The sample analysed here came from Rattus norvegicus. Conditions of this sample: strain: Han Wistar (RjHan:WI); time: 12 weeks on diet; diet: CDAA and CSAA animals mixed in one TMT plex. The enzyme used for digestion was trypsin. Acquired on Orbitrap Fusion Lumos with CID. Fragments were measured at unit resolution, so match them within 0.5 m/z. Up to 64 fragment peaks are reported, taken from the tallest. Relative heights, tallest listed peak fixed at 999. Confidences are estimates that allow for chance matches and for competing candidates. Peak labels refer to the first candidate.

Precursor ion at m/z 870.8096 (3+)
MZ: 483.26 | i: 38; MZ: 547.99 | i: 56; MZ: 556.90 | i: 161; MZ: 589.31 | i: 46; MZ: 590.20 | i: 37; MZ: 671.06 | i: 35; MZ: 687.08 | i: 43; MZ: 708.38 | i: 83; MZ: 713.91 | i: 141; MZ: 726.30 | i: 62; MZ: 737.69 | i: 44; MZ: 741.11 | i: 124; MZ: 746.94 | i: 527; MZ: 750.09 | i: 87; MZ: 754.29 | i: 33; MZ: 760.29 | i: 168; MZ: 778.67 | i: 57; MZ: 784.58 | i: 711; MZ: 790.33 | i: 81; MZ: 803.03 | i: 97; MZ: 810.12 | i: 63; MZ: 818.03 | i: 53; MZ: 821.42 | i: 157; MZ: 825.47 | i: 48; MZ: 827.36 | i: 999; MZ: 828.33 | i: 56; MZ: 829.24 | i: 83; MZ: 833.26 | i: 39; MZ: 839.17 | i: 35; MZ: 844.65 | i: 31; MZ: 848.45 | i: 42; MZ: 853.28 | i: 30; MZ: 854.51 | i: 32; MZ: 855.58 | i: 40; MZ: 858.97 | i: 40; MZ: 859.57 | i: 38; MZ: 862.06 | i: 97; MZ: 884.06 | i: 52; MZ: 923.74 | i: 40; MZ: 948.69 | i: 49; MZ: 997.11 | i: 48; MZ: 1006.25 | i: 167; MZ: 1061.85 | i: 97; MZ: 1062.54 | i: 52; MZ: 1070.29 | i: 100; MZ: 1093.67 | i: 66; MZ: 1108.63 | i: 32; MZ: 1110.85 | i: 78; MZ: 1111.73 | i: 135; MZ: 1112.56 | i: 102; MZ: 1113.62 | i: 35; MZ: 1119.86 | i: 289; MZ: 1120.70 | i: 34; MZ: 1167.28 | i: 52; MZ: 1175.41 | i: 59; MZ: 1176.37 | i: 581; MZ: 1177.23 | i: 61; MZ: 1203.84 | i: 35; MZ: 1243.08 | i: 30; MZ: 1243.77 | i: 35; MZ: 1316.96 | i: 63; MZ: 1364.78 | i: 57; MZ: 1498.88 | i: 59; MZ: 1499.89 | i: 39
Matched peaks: {"y11": 1498.88, "y11(2+)": 750.09, "b3": 589.31, "b4": 726.30, "b5": 825.47, "b8(2+)": 556.90, "b12(2+)": 884.06, "b13(2+)": 948.69, "b14(2+)": 1006.25, "b15(2+)": 1070.29, "b15(3+)": 713.91, "b16(2+)": 1119.86, "b16(3+)": 746.94, "b17(2+)": 1176.37, "b17(3+)": 784.58, "b18(3+)": 827.36, "b4-18": 708.38, "y11 13C": 1499.89}
Rank 1: [+229.1629]-LMDHVGTEPSIK[+229.1629]EDQVIQL (confidence 99%)
Mods: a TMT 6/10/11-plex tag on the N-terminus and a TMT 6/10/11-plex tag on K12; Molecular formula: C109[13C]8H194N26[15N]2O36S; Monoisotopic mass: 2609.4140 Da; Precursor error: -2.7 ppm; From protein: Dolichyl-diphosphooligosaccharide--protein glycosyltransferase subunit 2 (Rpn2, P25235); Protein positions: 218-236; Taxon: Rattus norvegicus